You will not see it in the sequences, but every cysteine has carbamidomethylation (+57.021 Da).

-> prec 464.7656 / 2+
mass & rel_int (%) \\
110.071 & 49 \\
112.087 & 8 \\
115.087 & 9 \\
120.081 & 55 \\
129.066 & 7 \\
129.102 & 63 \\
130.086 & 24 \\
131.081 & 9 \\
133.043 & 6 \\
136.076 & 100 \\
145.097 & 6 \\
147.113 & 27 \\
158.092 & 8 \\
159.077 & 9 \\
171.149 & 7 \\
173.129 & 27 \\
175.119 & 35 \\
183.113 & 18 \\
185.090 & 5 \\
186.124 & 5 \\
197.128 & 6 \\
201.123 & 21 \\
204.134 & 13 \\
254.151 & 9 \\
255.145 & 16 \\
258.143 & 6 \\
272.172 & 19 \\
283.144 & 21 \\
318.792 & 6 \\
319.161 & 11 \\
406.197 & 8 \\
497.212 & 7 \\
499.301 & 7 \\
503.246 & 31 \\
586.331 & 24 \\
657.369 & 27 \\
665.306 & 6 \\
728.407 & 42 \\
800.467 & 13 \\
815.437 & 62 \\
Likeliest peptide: ISAASNIPR
Chance of being right: 99%
Modified residues: none; Calculated monoisotopic mass: 927.5138 Da; Error: +3.1 ppm; Matched intensity: 35%; Bond coverage: 6 of 8; Protein: SH3 domain containing GRB2 like 3, endophilin A3 (SH3GL3, A0A5F9CMP3)
Interpreted peaks: {"y(8)": 815.44, "y(7)": 728.41, "y(1)": 175.12, "a(2)": 173.13, "y(5)": 586.33, "b(2)": 201.12, "y(2)": 272.17, "b(2)-H2O": 183.11, "y(2)-NH3": 255.15, "b(3)-H2O": 254.15, "immonium R-NH3": 112.09, "y(1)-NH3": 158.09, "y(4)": 499.30}

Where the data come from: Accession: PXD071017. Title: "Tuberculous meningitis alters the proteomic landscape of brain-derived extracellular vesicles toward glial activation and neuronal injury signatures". This sample is of Oryctolagus cuniculus origin. Conditions of this sample: material: brain-derived extracellular vesicles. For digestion, trypsin was used. Instrument for these spectra: Orbitrap Exploris 240.